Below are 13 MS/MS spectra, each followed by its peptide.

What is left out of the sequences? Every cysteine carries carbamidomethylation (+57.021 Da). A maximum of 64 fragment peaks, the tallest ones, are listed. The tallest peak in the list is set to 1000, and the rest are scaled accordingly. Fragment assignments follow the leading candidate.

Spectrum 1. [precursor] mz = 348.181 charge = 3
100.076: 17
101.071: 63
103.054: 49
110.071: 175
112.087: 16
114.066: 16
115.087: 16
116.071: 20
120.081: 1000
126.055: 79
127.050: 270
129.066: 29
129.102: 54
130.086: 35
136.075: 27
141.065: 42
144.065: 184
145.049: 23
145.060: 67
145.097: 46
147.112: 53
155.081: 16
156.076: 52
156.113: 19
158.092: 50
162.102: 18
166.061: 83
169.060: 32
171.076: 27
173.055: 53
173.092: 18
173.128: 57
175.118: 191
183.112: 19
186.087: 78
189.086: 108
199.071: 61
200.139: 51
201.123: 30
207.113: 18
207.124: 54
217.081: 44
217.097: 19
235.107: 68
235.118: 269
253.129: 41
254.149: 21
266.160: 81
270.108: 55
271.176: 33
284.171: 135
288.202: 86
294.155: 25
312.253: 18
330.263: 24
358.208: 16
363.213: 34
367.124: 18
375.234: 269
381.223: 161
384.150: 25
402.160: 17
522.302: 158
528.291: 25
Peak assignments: 147.112 is y1+ +K; 284.171 is y2+ +H; 381.223 is y3+ +P; 528.291 is y4+ +F; 217.081 is b2+ +DT; 402.160 is b4+ +AN; 129.102 is y1-H2O+; 130.086 is y1-NH3+; 266.160 is y2-H2O+; 363.213 is y3-H2O+; 199.071 is b2-H2O+; 270.108 is b3-H2O+; 384.150 is b4-H2O+; 189.086 is a2+; 110.071 is immonium H; 120.081 is immonium F
Interpretation: DTANLFPHK (99%)

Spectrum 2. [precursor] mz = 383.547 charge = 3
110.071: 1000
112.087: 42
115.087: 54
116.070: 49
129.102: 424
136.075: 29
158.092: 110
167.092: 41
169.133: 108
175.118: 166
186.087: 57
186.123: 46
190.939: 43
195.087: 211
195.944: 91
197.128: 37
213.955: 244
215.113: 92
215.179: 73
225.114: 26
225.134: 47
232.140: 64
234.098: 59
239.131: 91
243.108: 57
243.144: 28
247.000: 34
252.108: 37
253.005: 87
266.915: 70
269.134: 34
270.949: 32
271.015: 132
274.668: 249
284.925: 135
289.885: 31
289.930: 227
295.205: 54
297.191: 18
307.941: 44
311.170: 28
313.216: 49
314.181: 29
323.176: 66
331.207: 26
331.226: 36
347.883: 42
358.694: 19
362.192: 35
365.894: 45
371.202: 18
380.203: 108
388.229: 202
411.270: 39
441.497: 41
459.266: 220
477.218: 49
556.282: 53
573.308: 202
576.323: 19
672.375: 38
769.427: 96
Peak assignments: 175.118 is y1+ +R; 232.140 is y2+ +G; 331.207 is y3+ +V; 388.229 is y4+ +G; 459.266 is y5+ +A; 573.308 is y6+ +N; 672.375 is y7+ +V; 769.427 is y8+ +P; 195.087 is b2+ +HG; 252.108 is b3+ +G; 380.203 is b4+ +K; 239.131 is b5++ +P; 576.323 is b6+ +V; 158.092 is y1-NH3+; 215.113 is y2-NH3+; 314.181 is y3-NH3+; 371.202 is y4-NH3+; 556.282 is y6-NH3+; 234.098 is b3-H2O+; 362.192 is b4-H2O+; 167.092 is a2+; 169.133 is int(PV-CO); 186.087 is int(NA); 186.123 is int(GK); 197.128 is int(PV); 243.108 is int(NAG); 243.144 is int(GGK); 311.170 is int(PVN); 110.071 is immonium H; 112.087 is immonium R-NH3
Interpretation: HGGKPVNAGVGR (99%)

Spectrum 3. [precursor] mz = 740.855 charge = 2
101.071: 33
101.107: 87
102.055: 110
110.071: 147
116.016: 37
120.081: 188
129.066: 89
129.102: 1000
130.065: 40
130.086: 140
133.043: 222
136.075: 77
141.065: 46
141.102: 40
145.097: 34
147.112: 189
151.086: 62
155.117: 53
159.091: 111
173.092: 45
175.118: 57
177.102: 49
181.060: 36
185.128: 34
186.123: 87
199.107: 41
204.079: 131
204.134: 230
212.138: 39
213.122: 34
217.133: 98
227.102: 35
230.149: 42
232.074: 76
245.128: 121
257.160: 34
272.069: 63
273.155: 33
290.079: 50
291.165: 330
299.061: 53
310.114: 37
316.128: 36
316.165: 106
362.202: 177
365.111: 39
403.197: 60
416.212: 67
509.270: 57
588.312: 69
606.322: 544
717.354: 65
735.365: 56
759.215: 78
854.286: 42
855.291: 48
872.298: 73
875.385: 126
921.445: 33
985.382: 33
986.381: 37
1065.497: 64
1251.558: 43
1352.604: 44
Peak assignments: 147.112 is y1+ +K; 204.134 is y2+ +G; 291.165 is y3+ +S; 362.202 is y4+ +A; 509.270 is y5+ +F; 606.322 is y6+ +P; 735.365 is y7+ +E; 921.445 is y8+ +W; 1065.497 is y10+ +GS; 1251.558 is y12+ +AD; 1352.604 is y13+ +T; 230.149 is b2+ +KT; 416.212 is b4+ +AD; 875.385 is b8+; 129.102 is y1-H2O+; 130.086 is y1-NH3+; 186.123 is y2-H2O+; 273.155 is y3-H2O+; 588.312 is y6-H2O+; 717.354 is y7-H2O+; 212.138 is b2-H2O+; 213.122 is b2-NH3+; 101.107 is a1+; 145.097 is int(TA-CO); 173.092 is int(TA); 199.107 is int(EP-CO); 217.133 is int(PF-CO); 227.102 is int(EP); 245.128 is int(PF); 316.128 is int(WE); 316.165 is int(PFA); 403.197 is int(PFAS); 102.055 is immonium E; 120.081 is immonium F; 159.091 is immonium W
Interpretation: KTADGSWEPFASGK (99%)

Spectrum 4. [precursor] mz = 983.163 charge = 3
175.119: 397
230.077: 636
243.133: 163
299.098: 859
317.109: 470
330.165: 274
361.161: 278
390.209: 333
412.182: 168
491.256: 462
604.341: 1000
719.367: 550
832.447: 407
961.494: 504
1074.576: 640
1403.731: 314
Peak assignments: 175.119 is y1+ +R; 390.209 is y3+ +TN; 491.256 is y4+ +T; 604.341 is y5+ +L; 719.367 is y6+ +D; 832.447 is y7+ +L; 961.494 is y8+ +E; 1074.576 is y9+ +L; 1403.731 is y12+ +SEL; 230.077 is b2+ +DN; 317.109 is b3+ +S; 299.098 is b3-H2O+; 412.182 is b4-H2O+; 243.133 is int(IE); 330.165 is int(SIE)
Interpretation: DNSISSIEEQSLAGLSELLELDLTTNR (90%)

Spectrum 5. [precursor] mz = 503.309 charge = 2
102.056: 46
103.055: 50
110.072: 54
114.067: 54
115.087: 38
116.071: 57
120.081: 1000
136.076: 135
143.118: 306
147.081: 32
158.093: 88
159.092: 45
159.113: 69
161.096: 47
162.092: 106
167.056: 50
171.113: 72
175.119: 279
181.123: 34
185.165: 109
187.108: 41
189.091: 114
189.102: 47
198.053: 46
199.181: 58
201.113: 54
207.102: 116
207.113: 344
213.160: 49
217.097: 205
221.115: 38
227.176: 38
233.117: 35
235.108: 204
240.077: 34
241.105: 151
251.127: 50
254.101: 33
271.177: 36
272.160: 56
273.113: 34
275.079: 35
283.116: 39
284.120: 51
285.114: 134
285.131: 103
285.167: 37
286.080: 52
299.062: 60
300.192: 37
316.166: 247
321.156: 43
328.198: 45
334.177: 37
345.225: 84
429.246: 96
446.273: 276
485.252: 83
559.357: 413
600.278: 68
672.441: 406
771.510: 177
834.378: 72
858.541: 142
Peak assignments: 175.119 is y1+ +R; 345.225 is y3+ +GL; 446.273 is y4+ +T; 559.357 is y5+ +I; 672.441 is y6+ +L; 771.510 is y7+ +V; 858.541 is y8+ +S; 235.108 is b2+ +FS; 334.177 is b3+ +V; 158.093 is y1-NH3+; 271.177 is y2-NH3+; 328.198 is y3-NH3+; 217.097 is b2-H2O+; 316.166 is b3-H2O+; 429.246 is b4-H2O+; 207.113 is a2+; 143.118 is int(GL-CO); 159.113 is int(SV-CO); 171.113 is int(GL); 185.165 is int(VL-CO); 187.108 is int(SV); 199.181 is int(LI-CO); 213.160 is int(VL); 227.176 is int(LI); 272.160 is int(ITG); 300.192 is int(SVL); 120.081 is immonium F
Interpretation: FSVLITGLR (99%)

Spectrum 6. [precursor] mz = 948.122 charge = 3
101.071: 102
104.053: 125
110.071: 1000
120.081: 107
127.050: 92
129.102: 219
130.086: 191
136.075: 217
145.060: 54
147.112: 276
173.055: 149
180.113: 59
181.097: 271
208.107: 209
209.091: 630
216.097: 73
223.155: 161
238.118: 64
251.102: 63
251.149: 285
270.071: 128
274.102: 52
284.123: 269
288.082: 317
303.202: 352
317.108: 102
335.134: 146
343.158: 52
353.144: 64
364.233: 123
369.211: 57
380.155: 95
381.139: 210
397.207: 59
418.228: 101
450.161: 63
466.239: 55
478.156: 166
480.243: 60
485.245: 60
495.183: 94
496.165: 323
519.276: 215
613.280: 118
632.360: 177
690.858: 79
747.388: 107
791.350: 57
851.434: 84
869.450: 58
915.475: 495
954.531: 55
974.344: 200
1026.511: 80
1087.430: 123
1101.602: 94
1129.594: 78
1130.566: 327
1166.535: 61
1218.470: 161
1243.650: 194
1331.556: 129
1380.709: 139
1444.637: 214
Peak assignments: 147.112 is y1+ +K; 303.202 is y3+ +GV; 418.228 is y4+ +D; 519.276 is y5+ +T; 632.360 is y6+ +I; 747.388 is y7+ +D; 915.475 is y9+ +PA; 1130.566 is y11+ +SQ; 1243.650 is y12+ +L; 1380.709 is y13+ +H; 690.858 is y13++; 129.102 is y1-H2O+; 130.086 is y1-NH3+; 1026.511 is y10-NH3+; 208.107 is b2-H2O+; 209.091 is b2-NH3+; 380.155 is b4-H2O+; 381.139 is b4-NH3+; 495.183 is b5-H2O+; 496.165 is b5-NH3+; 974.344 is b9-H2O+; 1087.430 is b10-H2O+; 1218.470 is b11-H2O+; 1331.556 is b12-H2O+; 1444.637 is b13-H2O+; 791.350 is b14-H2O++; 101.071 is a1+; 145.060 is int(GD-CO); 173.055 is int(GD); 216.097 is int(SQ); 223.155 is int(LH-CO); 251.102 is int(YS); 251.149 is int(LH); 274.102 is int(TDG); 284.123 is int(PAD); 288.082 is int(GDD); 317.108 is int(SND); 343.158 is int(NDL); 364.233 is int(LLH); 397.207 is int(PADI); 466.239 is int(HLSQ); 613.280 is int(PADITD); 104.053 is immonium M; 110.071 is immonium H; 136.075 is immonium Y
Interpretation: QPGDDYSNDLMLLHLSQPADITDGVK (90%)

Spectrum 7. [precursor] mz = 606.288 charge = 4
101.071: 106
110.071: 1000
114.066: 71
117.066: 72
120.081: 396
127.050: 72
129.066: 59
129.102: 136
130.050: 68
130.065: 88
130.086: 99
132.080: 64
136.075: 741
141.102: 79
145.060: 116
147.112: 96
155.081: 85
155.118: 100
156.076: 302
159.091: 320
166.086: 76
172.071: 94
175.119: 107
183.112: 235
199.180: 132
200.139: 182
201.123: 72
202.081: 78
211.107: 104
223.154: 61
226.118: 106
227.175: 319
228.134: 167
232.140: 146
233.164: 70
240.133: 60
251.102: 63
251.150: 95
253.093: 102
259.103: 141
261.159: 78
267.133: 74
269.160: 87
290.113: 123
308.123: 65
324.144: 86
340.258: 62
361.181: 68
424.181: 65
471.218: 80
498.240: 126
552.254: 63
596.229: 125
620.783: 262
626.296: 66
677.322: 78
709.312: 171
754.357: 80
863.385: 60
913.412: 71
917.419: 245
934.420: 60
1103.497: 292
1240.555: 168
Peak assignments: 175.119 is y1+ +R; 232.140 is y2+ +G; 361.181 is y3+ +E; 498.240 is y4+ +H; 626.296 is y5+ +Q; 754.357 is y6+ +Q; 917.419 is y7+ +Y; 1103.497 is y8+ +W; 552.254 is y8++; 1240.555 is y9+ +H; 620.783 is y9++; 677.322 is y10++ +I; 228.134 is b2+ +LN; 211.107 is b2-NH3+; 200.139 is a2+; 117.066 is int(SG-CO); 127.050 is int(SG-H2O); 145.060 is int(SG); 172.071 is int(GN); 202.081 is int(NS); 223.154 is int(IH-CO); 251.102 is int(SY); 251.150 is int(IH); 259.103 is int(NSG); 290.113 is int(GSY-H2O); 308.123 is int(GSY); 324.144 is int(HW); 101.071 is immonium Q; 110.071 is immonium H; 136.075 is immonium Y; 159.091 is immonium W
Interpretation: LNSGNIGSYYIHWYQQHEGR (99%)

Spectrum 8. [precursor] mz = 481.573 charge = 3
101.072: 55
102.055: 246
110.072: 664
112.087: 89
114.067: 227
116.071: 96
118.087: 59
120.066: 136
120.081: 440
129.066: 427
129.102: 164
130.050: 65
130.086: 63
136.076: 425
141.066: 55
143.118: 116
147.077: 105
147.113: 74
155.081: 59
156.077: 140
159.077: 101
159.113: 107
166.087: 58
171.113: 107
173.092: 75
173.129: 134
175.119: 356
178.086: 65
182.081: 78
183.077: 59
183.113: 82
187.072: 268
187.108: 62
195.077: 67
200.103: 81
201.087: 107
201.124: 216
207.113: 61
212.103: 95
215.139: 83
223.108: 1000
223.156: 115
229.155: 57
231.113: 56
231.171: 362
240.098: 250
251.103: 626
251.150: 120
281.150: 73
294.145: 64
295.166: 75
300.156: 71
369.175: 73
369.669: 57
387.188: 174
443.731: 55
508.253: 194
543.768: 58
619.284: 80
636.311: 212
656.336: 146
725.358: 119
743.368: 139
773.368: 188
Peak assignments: 175.119 is y1+ +R; 508.253 is y4+ +AFD; 636.311 is y5+ +Q; 773.368 is y6+ +H; 387.188 is y6++; 443.731 is y7++ +L; 543.768 is y9++ +AE; 619.284 is y5-NH3+; 240.098 is b2-H2O+; 102.055 is a1+; 300.156 is int(VAE); 101.072 is immonium Q; 110.072 is immonium H; 112.087 is immonium R-NH3; 120.081 is immonium F
Interpretation: EQVAELHQAFDR (99%)

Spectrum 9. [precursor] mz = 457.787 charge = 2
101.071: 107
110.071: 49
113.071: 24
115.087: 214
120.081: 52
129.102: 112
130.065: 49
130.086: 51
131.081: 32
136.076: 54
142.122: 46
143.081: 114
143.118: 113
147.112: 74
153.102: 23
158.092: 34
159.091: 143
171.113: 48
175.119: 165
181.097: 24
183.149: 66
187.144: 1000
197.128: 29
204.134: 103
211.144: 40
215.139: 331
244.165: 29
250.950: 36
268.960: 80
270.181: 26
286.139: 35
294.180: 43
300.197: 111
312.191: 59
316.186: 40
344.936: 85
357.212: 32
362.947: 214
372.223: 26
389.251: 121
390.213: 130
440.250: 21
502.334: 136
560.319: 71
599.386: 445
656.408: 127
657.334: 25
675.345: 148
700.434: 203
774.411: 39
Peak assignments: 175.119 is y1+ +R; 389.251 is y3+ +TL; 502.334 is y4+ +L; 599.386 is y5+ +P; 300.197 is y5++; 700.434 is y6+ +T; 215.139 is b2+ +TL; 316.186 is b3+ +T; 158.092 is y1-NH3+; 372.223 is y3-NH3+; 197.128 is b2-H2O+; 187.144 is a2+; 183.149 is int(PL-CO); 211.144 is int(PL); 294.180 is int(LTP-H2O); 312.191 is int(LTP)
Interpretation: TLTPLTLR (99%)

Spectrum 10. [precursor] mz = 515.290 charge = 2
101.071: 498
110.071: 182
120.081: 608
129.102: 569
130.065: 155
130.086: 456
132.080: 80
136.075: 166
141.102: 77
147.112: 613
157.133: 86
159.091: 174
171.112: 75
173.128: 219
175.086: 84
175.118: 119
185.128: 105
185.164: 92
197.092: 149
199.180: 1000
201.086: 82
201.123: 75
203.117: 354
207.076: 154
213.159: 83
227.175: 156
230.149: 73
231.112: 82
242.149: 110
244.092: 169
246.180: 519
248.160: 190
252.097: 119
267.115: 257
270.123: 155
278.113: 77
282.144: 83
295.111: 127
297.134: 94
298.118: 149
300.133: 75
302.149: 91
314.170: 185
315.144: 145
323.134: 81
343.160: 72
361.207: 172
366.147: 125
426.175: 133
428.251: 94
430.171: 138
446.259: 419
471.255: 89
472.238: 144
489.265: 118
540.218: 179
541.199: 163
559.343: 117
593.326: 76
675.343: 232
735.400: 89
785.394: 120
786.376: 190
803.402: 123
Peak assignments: 147.112 is y1+ +K; 246.180 is y2+ +V; 361.207 is y3+ +D; 489.265 is y4+ +Q; 675.343 is y5+ +W; 803.402 is y6+ +Q; 227.175 is b2+ +II; 129.102 is y1-H2O+; 130.086 is y1-NH3+; 471.255 is y4-H2O+; 472.238 is y4-NH3+; 785.394 is y6-H2O+; 786.376 is y6-NH3+; 199.180 is a2+; 343.160 is int(QDV); 430.171 is int(WQD); 101.071 is immonium Q; 159.091 is immonium W
Interpretation: IIQWQDVK (99%)

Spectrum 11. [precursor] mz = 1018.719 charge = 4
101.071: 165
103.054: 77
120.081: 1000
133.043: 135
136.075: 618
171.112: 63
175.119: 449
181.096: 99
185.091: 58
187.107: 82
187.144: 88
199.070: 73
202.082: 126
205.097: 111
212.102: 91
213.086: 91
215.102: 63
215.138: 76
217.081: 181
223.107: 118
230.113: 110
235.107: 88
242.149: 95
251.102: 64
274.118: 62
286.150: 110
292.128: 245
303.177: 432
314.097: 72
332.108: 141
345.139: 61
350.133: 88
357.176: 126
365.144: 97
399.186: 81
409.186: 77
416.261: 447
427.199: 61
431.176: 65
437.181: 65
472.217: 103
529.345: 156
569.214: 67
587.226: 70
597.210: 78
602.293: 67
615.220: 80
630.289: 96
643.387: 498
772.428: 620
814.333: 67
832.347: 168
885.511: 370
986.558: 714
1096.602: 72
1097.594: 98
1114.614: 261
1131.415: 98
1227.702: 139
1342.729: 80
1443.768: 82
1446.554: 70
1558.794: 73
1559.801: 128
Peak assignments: 175.119 is y1+ +R; 303.177 is y2+ +Q; 416.261 is y3+ +L; 529.345 is y4+ +I; 643.387 is y5+ +N; 772.428 is y6+ +E; 885.511 is y7+ +L; 986.558 is y8+ +T; 1114.614 is y9+ +Q; 1227.702 is y10+ +L; 1342.729 is y11+ +D; 1443.768 is y12+ +T; 1558.794 is y13+ +D; 205.097 is b2+ +FG; 292.128 is b3+ +S; 615.220 is b5+ +YC; 1131.415 is b10+; 1446.554 is b13+ +ISD; 286.150 is y2-NH3+; 1096.602 is y9-H2O+; 1097.594 is y9-NH3+; 274.118 is b3-H2O+; 437.181 is b4-H2O+; 597.210 is b5-H2O+; 587.226 is a5+; 171.112 is int(GI); 187.107 is int(DV-CO); 187.144 is int(TL-CO); 199.070 is int(TD-H2O); 202.082 is int(NS); 212.102 is int(QT-H2O); 215.102 is int(DV); 215.138 is int(TL); 217.081 is int(TD); 223.107 is int(SY-CO); 230.113 is int(QT); 242.149 is int(LQ); 251.102 is int(SY); 314.097 is int(DTD-H2O); 332.108 is int(DTD); 345.139 is int(QTD); 350.133 is int(SDF); 357.176 is int(DLQ); 365.144 is int(NSY); 431.176 is int(TDVD); 630.289 is int(PTTCGI); 101.071 is immonium Q; 120.081 is immonium F; 133.043 is immonium C(cam); 136.075 is immonium Y; 1559.801 is y13+ isotope
Interpretation: FGSYCPTTCGISDFLNSYQTDVDTDLQTLENILQR (99%)

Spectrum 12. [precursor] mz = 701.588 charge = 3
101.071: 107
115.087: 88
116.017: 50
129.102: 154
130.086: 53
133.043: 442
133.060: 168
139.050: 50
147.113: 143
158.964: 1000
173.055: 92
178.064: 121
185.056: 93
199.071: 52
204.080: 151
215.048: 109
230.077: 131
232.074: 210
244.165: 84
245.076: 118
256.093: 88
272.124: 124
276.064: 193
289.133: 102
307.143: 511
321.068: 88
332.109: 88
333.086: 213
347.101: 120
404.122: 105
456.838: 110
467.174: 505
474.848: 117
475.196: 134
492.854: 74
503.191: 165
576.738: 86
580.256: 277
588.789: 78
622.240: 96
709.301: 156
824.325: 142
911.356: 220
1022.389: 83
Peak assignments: 147.113 is y1+ +K; 307.143 is y2+ +C; 467.174 is y3+ +C; 580.256 is y4+ +L; 709.301 is y5+ +E; 824.325 is y6+ +D; 911.356 is y7+ +S; 232.074 is b2+ +AC; 347.101 is b3+ +D; 404.122 is b4+ +G; 503.191 is b5+ +V; 129.102 is y1-H2O+; 130.086 is y1-NH3+; 289.133 is y2-H2O+; 1022.389 is y8-NH3+; 204.080 is a2+; 475.196 is a5+; 272.124 is int(DGV); 332.109 is int(SDE); 333.086 is int(CDG); 101.071 is immonium Q; 133.043 is immonium C(cam)
Interpretation: ACDGVNDCGDQSDELCCK (99%)

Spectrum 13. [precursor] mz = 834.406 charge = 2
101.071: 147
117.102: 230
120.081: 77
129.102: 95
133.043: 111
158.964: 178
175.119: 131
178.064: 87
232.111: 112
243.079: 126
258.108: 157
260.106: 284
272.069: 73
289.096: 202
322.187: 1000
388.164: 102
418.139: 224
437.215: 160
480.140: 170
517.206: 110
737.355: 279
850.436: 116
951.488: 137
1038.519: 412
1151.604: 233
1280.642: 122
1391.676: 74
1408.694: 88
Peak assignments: 175.119 is y1+ +R; 322.187 is y2+ +F; 437.215 is y3+ +D; 737.355 is y6+ +GKD; 850.436 is y7+ +L; 951.488 is y8+ +T; 1038.519 is y9+ +S; 1151.604 is y10+ +L; 1280.642 is y11+ +E; 1408.694 is y12+ +Q; 260.106 is b2+ +VC; 388.164 is b3+ +Q; 517.206 is b4+ +E; 1391.676 is y12-NH3+; 232.111 is a2+; 258.108 is int(QE); 289.096 is int(CQ); 418.139 is int(CQE); 101.071 is immonium Q; 120.081 is immonium F; 133.043 is immonium C(cam)
Interpretation: VCQELSTLGKDDFR (99%)

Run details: Source organism: Rattus norvegicus. Digest: trypsin.